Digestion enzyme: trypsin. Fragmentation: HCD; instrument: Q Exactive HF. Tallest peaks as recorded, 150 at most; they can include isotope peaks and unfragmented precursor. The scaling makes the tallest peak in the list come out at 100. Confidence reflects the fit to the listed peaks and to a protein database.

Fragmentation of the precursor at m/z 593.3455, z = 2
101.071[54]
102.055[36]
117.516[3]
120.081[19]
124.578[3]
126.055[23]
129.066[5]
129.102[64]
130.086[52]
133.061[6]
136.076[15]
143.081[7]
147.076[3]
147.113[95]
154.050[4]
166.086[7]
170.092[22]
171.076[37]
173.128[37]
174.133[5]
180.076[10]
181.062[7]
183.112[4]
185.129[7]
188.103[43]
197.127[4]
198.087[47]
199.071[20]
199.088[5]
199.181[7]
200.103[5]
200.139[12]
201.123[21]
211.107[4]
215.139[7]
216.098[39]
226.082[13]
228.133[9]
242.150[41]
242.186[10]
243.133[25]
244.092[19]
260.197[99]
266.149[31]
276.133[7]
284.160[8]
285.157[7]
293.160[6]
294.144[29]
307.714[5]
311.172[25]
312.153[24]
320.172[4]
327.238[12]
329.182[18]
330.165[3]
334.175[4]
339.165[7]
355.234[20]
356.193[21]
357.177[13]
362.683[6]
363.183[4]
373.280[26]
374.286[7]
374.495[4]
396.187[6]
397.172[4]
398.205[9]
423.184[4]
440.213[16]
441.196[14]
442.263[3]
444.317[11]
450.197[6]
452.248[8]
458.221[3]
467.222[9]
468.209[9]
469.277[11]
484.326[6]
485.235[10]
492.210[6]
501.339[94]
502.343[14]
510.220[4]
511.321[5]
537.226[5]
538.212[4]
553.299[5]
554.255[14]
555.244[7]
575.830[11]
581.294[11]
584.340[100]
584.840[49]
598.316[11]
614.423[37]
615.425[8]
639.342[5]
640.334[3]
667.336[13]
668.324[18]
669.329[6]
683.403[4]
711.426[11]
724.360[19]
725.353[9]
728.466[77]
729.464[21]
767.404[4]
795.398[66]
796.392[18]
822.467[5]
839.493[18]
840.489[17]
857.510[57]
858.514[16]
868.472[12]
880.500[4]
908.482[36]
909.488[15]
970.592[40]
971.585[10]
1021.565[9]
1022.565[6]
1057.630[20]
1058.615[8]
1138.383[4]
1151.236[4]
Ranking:
1. QSLENIGAILK (almost certain)
Mass error: -0.0 ppm; Matched intensity: 77%; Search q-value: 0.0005; Residues whose order the peaks leave open: none
Assignments: precursor-H2O++ = 584.34; y2 = 260.20; y1 = 147.11; y5 = 501.34; y7 = 728.47; b8-H2O = 795.40; y1-H2O = 129.10; y8 = 857.51; a1 = 101.07; y1-NH3 = 130.09; precursor-H2O++ isotope = 584.84; b2-H2O = 198.09; a2 = 188.10; IGA internal = 242.15; y9 = 970.59; b2 = 216.10; SL-CO internal = 173.13; y6 = 614.42; immonium E = 102.06; b9-H2O = 908.48; y3 = 373.28; LE internal = 243.13; b3-H2O = 311.17; b3-NH3 = 312.15; y7 isotope = 729.46; SL internal = 201.12; NIGA internal = 356.19; IGAI internal = 355.23; y10 = 1057.63; b2-NH3 = 199.07; b7-H2O = 724.36; EN internal = 244.09; b3 = 329.18; y8-H2O = 839.49; b6-NH3 = 668.32; y8-H2O isotope = 840.49; b4-H2O = 440.21; y8 isotope = 858.51; b9-H2O isotope = 909.49; b4-NH3 = 441.20; b5-H2O = 554.26; y5 isotope = 502.34; EN-H2O internal = 226.08; LEN internal = 357.18; b6-H2O = 667.34; NI-CO internal = 200.14; y4 = 444.32; y2-H2O = 242.19; b10-H2O = 1021.57; b7-NH3 = 725.35; NI internal = 228.13; y6 isotope = 615.43; NIG internal = 285.16; LEN-H2O internal = 339.17; b5-NH3 = 555.24; LE-CO internal = 215.14; y3 isotope = 374.29; AI internal = 185.13; b6-NH3 isotope = 669.33; b10-H2O isotope = 1022.57; SL-CO internal isotope = 174.13; GA internal = 129.07; y6++ = 307.71; b2-H2O isotope = 199.09; SL-H2O internal = 183.11; SLE internal = 330.17; b4 = 458.22